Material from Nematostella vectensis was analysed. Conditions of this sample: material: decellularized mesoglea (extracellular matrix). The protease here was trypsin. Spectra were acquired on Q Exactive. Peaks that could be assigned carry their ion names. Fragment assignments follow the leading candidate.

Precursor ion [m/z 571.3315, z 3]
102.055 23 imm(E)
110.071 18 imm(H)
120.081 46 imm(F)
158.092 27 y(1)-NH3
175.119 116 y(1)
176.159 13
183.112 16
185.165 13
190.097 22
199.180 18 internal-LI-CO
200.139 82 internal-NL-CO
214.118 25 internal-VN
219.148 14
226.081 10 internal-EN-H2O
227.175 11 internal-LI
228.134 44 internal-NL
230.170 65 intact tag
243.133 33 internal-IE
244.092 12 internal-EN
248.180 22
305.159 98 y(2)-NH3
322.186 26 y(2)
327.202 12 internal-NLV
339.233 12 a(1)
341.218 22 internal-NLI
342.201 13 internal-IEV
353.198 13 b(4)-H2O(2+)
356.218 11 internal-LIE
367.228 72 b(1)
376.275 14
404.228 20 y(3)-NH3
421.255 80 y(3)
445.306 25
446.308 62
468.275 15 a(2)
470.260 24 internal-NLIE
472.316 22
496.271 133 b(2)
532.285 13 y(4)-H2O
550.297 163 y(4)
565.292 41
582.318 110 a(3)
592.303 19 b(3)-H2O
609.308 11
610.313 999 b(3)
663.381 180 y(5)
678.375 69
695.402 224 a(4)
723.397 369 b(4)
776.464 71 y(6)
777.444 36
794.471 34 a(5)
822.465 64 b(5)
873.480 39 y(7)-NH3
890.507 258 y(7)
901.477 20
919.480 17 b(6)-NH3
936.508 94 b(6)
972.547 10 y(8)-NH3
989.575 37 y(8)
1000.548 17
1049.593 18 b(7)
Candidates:
1. [+229.1629]-HENLVNLIEVFR (highly likely)
Mods: a TMT 6/10/11-plex tag on the N-terminus | Calculated monoisotopic mass: 1710.9620 Da | Precursor error: +6.2 ppm | Intensity explained: 90% | Backbone bonds with an ion: 11 of 11 | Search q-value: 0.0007 | Protein: Cyclin-dependent kinase-like 2 (NEMVEDRAFT_v1g122840, A7SLJ0) | Protein positions: 60-71 | Species: Nematostella vectensis | Residues whose order the peaks leave open: none